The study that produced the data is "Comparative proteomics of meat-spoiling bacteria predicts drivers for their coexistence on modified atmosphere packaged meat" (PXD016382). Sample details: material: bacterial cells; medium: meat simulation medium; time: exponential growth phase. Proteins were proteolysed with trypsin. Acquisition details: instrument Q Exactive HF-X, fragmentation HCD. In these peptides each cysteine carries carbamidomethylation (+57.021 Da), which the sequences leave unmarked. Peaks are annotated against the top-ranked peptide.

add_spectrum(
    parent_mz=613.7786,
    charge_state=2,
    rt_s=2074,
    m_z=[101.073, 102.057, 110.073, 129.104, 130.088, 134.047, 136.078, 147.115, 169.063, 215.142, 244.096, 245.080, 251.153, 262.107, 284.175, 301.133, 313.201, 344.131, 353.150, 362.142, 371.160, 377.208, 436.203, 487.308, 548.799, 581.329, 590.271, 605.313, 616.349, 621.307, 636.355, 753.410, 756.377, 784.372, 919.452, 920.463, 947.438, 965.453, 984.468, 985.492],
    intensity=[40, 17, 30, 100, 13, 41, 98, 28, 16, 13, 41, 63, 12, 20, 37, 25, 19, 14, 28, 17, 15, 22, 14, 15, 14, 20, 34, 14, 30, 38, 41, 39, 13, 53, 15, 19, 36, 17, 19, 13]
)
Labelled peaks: 102.057 [a1], 110.073 [immonium H], 134.047 [y1], 136.078 [immonium Y], 169.063 [b2-H2O], 244.096 [y2-H2O], 245.080 [y2-NH3], 262.107 [y2], 371.160 [b4-H2O], 621.307 [b6-H2O], 784.372 [b7-H2O], 947.438 [b8-H2O], 965.453 [b8]
Putative IDs:
1) EGTTIHYYQD (possible, 60%)
Neutral mass: 1225.543 Da